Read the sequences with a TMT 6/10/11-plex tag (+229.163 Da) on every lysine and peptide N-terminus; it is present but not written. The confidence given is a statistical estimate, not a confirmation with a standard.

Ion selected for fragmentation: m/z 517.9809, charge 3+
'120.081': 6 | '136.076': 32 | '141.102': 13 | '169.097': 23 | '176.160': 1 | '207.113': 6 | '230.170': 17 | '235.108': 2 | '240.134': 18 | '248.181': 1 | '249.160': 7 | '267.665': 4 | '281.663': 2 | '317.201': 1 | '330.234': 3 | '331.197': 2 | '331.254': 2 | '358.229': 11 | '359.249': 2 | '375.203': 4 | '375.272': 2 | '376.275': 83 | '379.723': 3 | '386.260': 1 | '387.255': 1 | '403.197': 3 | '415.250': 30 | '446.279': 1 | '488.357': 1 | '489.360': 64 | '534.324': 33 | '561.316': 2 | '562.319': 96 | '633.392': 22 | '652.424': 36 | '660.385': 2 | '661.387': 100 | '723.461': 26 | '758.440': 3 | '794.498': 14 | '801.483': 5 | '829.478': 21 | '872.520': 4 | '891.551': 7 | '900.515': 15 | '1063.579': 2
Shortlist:
1. QGFVPAAYIK (prob. 99%)
Error: -1.1 ppm
Backbone bonds with an ion: 9 of 9
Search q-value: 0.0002
Source protein: Spectrin alpha chain (alpha-Spec, P13395)
Position in protein: 1016-1025
Observed mass: 1550.921 Da
Order taken from the database: none
Ion assignments:
imm(F): 120.08
imm(Y): 136.08
PA-CO internal: 141.10
PA internal: 169.10
AY-CO internal: 207.11
cleaved tag: 230.17
AY internal: 235.11
PAA internal: 240.13
a1: 330.23
b1: 358.23
y1-NH3: 359.25
y1: 376.28
a2: 387.26
PAAY internal: 403.20
b2: 415.25
y6++: 446.28
y2: 489.36
a3: 534.32
b3: 562.32
a4: 633.39
y3: 652.42
b4: 661.39
y4: 723.46
b5: 758.44
y5: 794.50
a6: 801.48
b6: 829.48
a7: 872.52
y6: 891.55
b7: 900.52
b8: 1063.58

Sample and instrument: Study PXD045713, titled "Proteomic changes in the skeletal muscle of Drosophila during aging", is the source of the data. The sample originates from Drosophila melanogaster. Recorded for this sample: run type: fraction series; strain: w1118; material: thorax (skeletal muscle), male; mixed conditions: age 1 week and 8 weeks; fraction: 8. Digested with trypsin. The measurements used Orbitrap Fusion as the mass spectrometer and HCD for fragmentation.